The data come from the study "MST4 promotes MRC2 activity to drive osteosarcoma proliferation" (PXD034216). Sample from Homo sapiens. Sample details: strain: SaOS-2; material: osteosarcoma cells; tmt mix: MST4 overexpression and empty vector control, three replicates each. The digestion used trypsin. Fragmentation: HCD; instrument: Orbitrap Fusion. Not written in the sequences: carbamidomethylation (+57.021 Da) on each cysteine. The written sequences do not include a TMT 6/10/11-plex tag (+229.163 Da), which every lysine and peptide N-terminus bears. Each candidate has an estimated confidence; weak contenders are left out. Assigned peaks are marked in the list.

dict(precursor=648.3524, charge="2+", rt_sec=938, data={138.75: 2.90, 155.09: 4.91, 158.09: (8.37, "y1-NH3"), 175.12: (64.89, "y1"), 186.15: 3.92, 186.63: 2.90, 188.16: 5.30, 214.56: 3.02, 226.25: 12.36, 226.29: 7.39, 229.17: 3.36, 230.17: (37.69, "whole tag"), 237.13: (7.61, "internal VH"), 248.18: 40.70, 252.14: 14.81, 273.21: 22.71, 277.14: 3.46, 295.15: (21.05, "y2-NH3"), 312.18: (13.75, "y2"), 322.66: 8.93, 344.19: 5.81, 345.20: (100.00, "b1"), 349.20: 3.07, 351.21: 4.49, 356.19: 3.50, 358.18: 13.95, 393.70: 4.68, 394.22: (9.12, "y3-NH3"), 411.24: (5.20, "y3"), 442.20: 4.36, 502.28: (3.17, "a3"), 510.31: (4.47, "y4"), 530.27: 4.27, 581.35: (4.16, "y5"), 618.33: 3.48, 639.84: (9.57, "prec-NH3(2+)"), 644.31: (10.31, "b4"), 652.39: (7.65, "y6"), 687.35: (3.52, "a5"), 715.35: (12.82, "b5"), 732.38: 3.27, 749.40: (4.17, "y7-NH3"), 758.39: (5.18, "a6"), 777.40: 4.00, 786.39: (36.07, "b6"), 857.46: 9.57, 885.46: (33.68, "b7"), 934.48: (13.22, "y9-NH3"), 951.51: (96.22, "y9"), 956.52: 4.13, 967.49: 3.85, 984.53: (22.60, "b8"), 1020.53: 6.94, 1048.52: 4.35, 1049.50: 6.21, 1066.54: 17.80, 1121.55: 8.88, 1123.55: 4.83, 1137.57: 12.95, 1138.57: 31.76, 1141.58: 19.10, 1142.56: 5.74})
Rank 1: N[+0.9840]GQNAAVVHR
Confidence: high
Alternative assignments: none close
Elemental formula: C51[13C]4H91N18[15N]O17; Calculated monoisotopic mass: 1294.6945 Da; Bond coverage: 7 of 9; Protein's organism: Homo sapiens